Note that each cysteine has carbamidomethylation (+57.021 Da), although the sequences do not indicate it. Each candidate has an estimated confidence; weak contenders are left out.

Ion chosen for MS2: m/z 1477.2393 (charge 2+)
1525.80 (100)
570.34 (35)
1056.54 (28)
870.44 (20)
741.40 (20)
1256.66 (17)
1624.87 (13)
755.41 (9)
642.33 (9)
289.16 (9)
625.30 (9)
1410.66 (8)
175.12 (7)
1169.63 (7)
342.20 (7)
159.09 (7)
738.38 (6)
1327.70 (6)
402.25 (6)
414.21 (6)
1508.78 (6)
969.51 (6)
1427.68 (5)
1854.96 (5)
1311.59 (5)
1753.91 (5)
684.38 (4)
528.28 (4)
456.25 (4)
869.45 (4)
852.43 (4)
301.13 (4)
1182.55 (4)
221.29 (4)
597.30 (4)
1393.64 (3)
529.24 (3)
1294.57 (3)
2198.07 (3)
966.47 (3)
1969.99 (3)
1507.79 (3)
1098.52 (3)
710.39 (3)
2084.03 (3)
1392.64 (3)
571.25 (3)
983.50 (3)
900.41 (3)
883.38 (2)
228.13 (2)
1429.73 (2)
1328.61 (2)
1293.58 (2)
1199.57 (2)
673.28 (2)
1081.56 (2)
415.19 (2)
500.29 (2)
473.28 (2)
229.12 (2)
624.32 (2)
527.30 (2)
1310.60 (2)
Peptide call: LDLWNLNNDTEVPTASISVEGNPALNR picked at isotope +1
Assignment confidence: 90%
Modifications: none; Chemical formula: C127H202N36O45; Monoisotopic mass: 2951.4625 Da; Explained intensity: 92%; Protein match: Cytoplasmic dynein 1 intermediate chain 2 (DYNC1I2, Q13409); Location: 549-575; Organism: Homo sapiens; Precursor neutral mass: 2952.464 Da (M+1 peak); Residues the ladder does not order: L1-D2, P13-T14
Identified fragments: [(159.09, "Imm-W"), (175.12, "y1"), (228.13, "internal NL"), (229.12, "b2"), (289.16, "y2"), (301.13, "internal WN"), (342.20, "b3"), (402.25, "y3"), (414.21, "internal LWN"), (415.19, "internal DLW"), (473.28, "y4"), (500.29, "a4"), (527.30, "internal LWNL"), (528.28, "b4"), (529.24, "internal DLWN"), (570.34, "y5"), (624.32, "b5-H2O"), (625.30, "b5-NH3"), (642.33, "b5"), (684.38, "y6"), (738.38, "b6-NH3"), (741.40, "y7"), (755.41, "b6"), (852.43, "b7-NH3"), (869.45, "b7"), (870.44, "y8"), (966.47, "b8-NH3"), (969.51, "y9"), (983.50, "b8"), (1056.54, "y10"), (1098.52, "b9"), (1169.63, "y11"), (1182.55, "b10-NH3"), (1199.57, "b10"), (1256.66, "y12"), (1310.60, "b11-H2O"), (1311.59, "b11-NH3"), (1327.70, "y13"), (1328.61, "b11"), (1410.66, "b12-NH3"), (1427.68, "b12"), (1507.79, "y15-H2O"), (1508.78, "y15-NH3"), (1525.80, "y15"), (1624.87, "y16"), (1753.91, "y17"), (1854.96, "y18"), (1969.99, "y19"), (2084.03, "y20"), (2198.07, "y21")]

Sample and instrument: Sample origin: Homo sapiens. Sample details: material: bladder tissue; method: LC-MS/MS, Q Exactive HF. The digestion used trypsin. Fragmentation type: HCD.